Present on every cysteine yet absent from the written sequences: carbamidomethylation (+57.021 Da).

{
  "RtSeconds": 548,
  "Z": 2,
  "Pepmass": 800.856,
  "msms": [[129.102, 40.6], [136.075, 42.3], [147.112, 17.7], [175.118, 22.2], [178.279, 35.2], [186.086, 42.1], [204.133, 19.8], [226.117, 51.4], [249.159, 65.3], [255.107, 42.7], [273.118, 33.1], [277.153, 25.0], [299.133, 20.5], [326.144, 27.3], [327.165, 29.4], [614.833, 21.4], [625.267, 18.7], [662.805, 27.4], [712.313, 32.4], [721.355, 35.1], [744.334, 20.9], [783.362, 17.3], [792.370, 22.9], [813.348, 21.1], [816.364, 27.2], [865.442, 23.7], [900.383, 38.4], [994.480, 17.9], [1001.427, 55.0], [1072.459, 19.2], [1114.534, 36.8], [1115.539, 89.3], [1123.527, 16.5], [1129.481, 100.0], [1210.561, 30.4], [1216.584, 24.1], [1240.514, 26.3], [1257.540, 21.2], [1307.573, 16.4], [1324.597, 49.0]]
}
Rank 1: ANSAQGATSTSCNFGK (99%)
PTMs: only the fixed ones
Molecular formula: C63H101N21O26S
Matched intensity: 42%
Bonds covered: 12 of 15
Protein: Nuclear pore complex protein Nup50 (Nup50l, Q3V2K7)
Residues: 238-253
Precursor neutral mass: 1599.697 Da
Residues the ladder does not order: A1-N2, C12-F14
Fragment annotation: [(129.102, "y1-H2O"), (147.112, "y1"), (186.086, "b2"), (204.133, "y2"), (255.107, "b3-H2O"), (273.118, "b3"), (326.144, "b4-H2O"), (625.267, "y5"), (712.313, "y6"), (813.348, "y7"), (900.383, "y8"), (1001.427, "y9"), (1072.459, "y10"), (1129.481, "y11"), (1240.514, "y12-NH3"), (1257.540, "y12")]

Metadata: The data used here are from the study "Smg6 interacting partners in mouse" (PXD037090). The sample material stems from Mus musculus. Sample details: material: chromatoid body from testis; genotype: Smg6 germ-cell conditional knockout (Ngn3-Cre); extract: DDX4 immunoprecipitation (chromatoid body isolation). Enzyme used for proteolysis: trypsin. Run on LTQ Orbitrap Elite, fragmented with HCD.